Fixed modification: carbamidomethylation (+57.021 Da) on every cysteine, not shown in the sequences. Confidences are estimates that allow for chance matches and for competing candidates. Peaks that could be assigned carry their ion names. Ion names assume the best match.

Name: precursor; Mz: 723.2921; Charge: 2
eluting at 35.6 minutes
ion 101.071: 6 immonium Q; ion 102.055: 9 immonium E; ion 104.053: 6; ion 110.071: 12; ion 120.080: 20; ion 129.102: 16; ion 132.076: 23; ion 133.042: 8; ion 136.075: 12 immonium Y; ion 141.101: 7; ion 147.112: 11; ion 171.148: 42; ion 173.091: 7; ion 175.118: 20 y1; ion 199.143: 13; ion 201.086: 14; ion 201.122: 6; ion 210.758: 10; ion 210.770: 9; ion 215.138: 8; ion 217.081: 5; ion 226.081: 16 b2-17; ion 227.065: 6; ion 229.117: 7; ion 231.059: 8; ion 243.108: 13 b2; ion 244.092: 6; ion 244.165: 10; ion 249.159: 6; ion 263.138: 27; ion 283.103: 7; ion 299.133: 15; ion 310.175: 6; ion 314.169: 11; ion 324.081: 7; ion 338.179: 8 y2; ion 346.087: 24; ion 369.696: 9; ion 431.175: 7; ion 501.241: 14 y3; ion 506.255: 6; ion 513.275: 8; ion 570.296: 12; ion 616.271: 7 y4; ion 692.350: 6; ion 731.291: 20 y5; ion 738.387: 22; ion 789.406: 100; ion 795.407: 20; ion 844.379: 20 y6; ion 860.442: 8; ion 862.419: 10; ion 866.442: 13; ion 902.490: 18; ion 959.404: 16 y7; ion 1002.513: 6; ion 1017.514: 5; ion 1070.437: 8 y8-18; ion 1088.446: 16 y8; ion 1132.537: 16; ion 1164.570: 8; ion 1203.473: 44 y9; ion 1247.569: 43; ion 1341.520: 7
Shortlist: {"NQDEDLDDYYR": "secure, 99%"}
Modified residues: none; Chemical formula: C60H84N16O26; Calculated mass: 1444.5743 Da; Precursor mass error: -3.2 ppm; Intensity explained: 25%; Backbone bonds with an ion: 9 of 10; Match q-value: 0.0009; Protein: Uncharacterized protein LOC116305140 isoform X1 (LOC116305140, A0A6P8IYC6); Position in protein: 596-606; Neutral mass: 1444.570 Da

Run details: Taxonomy: Actinia fragacea. Experimental condition: extract: SDT buffer protein extract, trypsin digest. Digest: trypsin. Which instrument? Q Exactive HF.